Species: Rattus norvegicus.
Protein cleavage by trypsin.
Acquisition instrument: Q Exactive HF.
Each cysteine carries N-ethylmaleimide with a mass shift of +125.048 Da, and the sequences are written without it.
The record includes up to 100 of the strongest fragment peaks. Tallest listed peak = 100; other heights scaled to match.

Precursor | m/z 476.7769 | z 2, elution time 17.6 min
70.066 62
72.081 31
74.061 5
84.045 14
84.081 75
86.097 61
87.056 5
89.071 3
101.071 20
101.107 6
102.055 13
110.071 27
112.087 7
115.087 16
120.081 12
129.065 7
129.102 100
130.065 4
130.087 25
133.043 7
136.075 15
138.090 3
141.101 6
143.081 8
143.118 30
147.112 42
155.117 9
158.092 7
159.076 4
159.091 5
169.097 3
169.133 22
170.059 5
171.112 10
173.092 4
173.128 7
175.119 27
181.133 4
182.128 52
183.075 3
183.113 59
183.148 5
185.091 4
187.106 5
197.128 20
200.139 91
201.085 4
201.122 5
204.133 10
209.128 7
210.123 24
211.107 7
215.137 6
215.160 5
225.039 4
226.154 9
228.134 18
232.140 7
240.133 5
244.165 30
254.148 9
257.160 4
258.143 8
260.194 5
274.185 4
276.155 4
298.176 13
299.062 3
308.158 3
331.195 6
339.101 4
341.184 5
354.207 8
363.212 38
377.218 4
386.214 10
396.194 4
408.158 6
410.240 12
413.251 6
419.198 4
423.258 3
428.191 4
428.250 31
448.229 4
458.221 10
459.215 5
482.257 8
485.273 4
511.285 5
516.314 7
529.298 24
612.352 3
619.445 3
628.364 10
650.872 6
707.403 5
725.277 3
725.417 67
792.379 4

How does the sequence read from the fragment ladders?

The 2+ precursor at m/z 476.7769 corresponds to a neutral mass of 951.539 Da.

y ladder from the C-terminus, baseline water + proton = 19.018:
y1 147.112: +128.094 = K
y2 244.165: +97.053 = P
y3 331.195: +87.030 = S
y4 428.250: +97.055 = P
y5 529.298: +101.048 = T
y6 628.364: +99.066 = V
y7 725.417: +97.053 = P
Delta (MH+ - last y): 227.13 = tentatively A + R, or L/I + N, or Q + V, order unknown

Putting the steps together: (227.13 Da)PVTPSPK. This is not a full sequence.

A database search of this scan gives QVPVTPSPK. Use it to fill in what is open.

QV accounts for the 227.13 gap (calc. 227.127).
The whole peptide comes to 951.539 Da, against 951.539 measured.

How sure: 0.99
Fragment matches: 147.112 [y1] | 244.165 [y2] | 331.195 [y3] | 428.250 [y4] | 529.298 [y5] | 628.364 [y6] | 725.417 [y7] | 363.212 [y7^2+] | 228.134 [b2] | 129.102 [y1-H2O] | 130.087 [y1-NH3] | 226.154 [y2-H2O] | 410.240 [y4-H2O] | 511.285 [y5-H2O] | 707.403 [y7-H2O] | 354.207 [y7-H2O^2+] | 210.123 [b2-H2O] | 211.107 [b2-NH3] | 308.158 [b3-NH3] | 101.071 [a1] | 200.139 [a2] | 298.176 [PVT internal] | 482.257 [PVTPS internal] | 70.066 [Imm-P] | 72.081 [Imm-V] | 74.061 [Imm-T] | 84.045 [Imm-Q-NH3] | 84.081 [Imm-K-NH3] | 101.107 [Imm-K]